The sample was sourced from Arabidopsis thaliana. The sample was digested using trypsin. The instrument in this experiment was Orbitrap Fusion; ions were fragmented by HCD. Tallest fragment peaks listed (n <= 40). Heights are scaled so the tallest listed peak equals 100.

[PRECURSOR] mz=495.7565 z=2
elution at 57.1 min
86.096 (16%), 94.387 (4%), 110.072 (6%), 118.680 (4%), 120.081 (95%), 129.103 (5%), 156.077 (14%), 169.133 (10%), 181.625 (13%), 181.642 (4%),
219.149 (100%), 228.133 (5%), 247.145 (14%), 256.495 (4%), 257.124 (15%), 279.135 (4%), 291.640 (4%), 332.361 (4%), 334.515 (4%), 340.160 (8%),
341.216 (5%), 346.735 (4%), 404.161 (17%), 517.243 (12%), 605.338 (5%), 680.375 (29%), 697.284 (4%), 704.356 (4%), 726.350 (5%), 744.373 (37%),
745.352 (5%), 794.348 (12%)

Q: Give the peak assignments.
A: 86.096 is Imm-L/I, 110.072 is Imm-H, 120.081 is Imm-F, 156.077 is y1, 219.149 is a2, 228.133 is internal-GGI, 247.145 is b2, 257.124 is y2, 340.160 is y3-CH4SO, 341.216 is internal-GGII, 404.161 is y3, 517.243 is y4, 680.375 is y7-CH4SO, 744.373 is y7

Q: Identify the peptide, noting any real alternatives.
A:
1. FVGGIIM[Oxidation]TH (confidence 99%)

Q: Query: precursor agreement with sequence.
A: The expected m/z is 495.7575, making the error -2.0 ppm.

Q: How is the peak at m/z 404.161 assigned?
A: The peak at m/z 404.161 is y3: the last 3 residues (MTH), charge 1+.